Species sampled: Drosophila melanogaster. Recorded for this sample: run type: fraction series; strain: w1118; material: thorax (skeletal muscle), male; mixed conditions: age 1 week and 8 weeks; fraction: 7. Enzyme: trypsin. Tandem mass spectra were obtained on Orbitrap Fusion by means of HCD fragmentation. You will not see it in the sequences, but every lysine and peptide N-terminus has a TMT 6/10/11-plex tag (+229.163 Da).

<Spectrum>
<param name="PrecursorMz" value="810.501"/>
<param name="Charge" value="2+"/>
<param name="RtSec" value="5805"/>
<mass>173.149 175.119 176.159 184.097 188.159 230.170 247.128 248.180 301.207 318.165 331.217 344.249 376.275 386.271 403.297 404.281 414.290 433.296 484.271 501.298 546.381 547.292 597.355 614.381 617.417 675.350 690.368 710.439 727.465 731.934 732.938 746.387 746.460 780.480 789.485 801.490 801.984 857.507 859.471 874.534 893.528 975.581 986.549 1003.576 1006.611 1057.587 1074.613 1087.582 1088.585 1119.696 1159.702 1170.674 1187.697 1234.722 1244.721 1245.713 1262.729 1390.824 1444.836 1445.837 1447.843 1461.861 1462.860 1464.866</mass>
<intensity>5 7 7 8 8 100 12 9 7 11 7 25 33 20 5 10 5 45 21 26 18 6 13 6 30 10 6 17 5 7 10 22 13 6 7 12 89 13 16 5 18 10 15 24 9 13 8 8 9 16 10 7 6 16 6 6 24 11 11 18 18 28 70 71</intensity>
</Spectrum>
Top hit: RDLLFEALGK
How sure: firm
Theoretical neutral mass: 1618.9812 Da
Organism: Drosophila melanogaster
Precursor neutral mass: 1618.987 Da
Fragment assignments: 230.170: cleaved tag | 376.275: y1 | 386.271: b1 | 433.296: y2 | 484.271: b2-NH3 | 501.298: b2 | 546.381: y3 | 597.355: b3-NH3 | 614.381: b3 | 617.417: y4 | 710.439: b4-NH3 | 727.465: b4 | 746.460: y5 | 801.490: p-H2O^2 | 801.984: p-NH3^2 | 857.507: b5-NH3 | 874.534: b5 | 893.528: y6 | 975.581: a6 | 986.549: b6-NH3 | 1003.576: b6 | 1006.611: y7 | 1057.587: b7-NH3 | 1074.613: b7 | 1119.696: y8 | 1159.702: a8 | 1170.674: b8-NH3 | 1187.697: b8 | 1234.722: y9 | 1244.721: b9